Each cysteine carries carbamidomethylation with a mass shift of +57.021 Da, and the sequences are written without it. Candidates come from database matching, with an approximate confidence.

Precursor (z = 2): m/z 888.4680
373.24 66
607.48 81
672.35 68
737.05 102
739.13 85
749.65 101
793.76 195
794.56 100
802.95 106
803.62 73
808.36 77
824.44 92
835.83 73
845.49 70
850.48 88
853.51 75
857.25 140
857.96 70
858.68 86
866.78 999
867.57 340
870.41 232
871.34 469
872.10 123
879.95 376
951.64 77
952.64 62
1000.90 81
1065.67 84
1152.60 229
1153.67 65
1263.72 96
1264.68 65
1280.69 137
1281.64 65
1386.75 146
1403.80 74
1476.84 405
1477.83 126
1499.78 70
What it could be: {"(+43.01)-KQPVQSNTTNFDILK": "75%", "K(+43.01)QPVQSNTTNFDILK": "10%"}
The peaks do not settle the modification site.
Protein: Cell cycle protein GpsB (gpsB, P0CI74); Observed mass: 1774.921 Da
Annotation (best match): [(373.24, "y3"), (607.48, "b5-NH3"), (739.13, "y13 2+"), (749.65, "y6"), (802.95, "y14 2+"), (808.36, "b7-NH3"), (850.48, "y7"), (879.95, "prec-H2O 2+"), (951.64, "y8"), (1065.67, "y9"), (1152.60, "y10"), (1153.67, "y10 isotope"), (1263.72, "y11-NH3"), (1264.68, "y11-NH3 isotope"), (1280.69, "y11"), (1281.64, "y11 isotope"), (1386.75, "b12-NH3"), (1403.80, "b12"), (1476.84, "y13"), (1477.83, "y13 isotope"), (1499.78, "b13-NH3")]

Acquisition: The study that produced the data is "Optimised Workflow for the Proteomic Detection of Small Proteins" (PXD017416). organism=Bacillus subtilis subsp. subtilis str. 168. Recorded for this sample: strain: 168 trp+; material: cells; extract: Lys-C digest; method: LTQ Orbitrap Elite, CID. Frag. method: CID. Expect fragment mass errors of up to 0.5 m/z.